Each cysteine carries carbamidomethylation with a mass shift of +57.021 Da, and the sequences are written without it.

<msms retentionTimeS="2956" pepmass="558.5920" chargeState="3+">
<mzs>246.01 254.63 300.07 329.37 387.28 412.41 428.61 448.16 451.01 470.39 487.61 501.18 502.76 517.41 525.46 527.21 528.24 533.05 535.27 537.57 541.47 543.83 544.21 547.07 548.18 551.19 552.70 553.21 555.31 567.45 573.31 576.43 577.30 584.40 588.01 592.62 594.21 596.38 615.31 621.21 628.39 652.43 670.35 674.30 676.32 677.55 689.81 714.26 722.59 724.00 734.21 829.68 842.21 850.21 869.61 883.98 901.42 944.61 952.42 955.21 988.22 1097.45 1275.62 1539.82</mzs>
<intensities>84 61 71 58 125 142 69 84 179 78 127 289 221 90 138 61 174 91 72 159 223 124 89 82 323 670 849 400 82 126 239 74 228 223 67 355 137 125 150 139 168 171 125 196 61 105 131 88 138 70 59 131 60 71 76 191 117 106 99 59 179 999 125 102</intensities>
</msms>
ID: NLGACGEAGAVTTNNPK
ID confidence: probable
Lower-ranked matches: none in contention
PTMs: only the fixed ones; Calculated monoisotopic mass: 1672.7839 Da; Matched intensity: 30%; Bond coverage: 2 of 16; Protein match: DegT/DnrJ/EryC1/StrS aminotransferase domain-containing protein (dnm_060660, A0A975BQX5); Position in protein: 187-203; Taxon: Desulfonema magnum; Measured neutral mass: 1672.754 Da; Residues the ladder does not order: N1-L2, G3-V11, T12-K17
Peaks accounted for: 387.28 is b8 2+ or y7 2+; 451.01 is b10 2+ or y9 2+; 501.18 is b11 2+; 551.19 is y11 2+ or b12 2+; 552.70 is p-H2O 3+; 555.31 is y5-H2O or b6-H2O; 573.31 is y5 or b6; 592.62 is b13-H2O 2+; 674.30 is y6; 724.00 is y15 2+; 901.42 is b10 or y9

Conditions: The material is from Desulfonema magnum str. Montpellier. Experimental condition: material: cells; medium: benzoate; extract: whole-cell lysate, in-solution tryptic digest (shotgun). The protein sample was treated with trypsin for digestion. The instrument used was Bruker Daltonics amaZon series. Fragment tolerance: 0.5 m/z.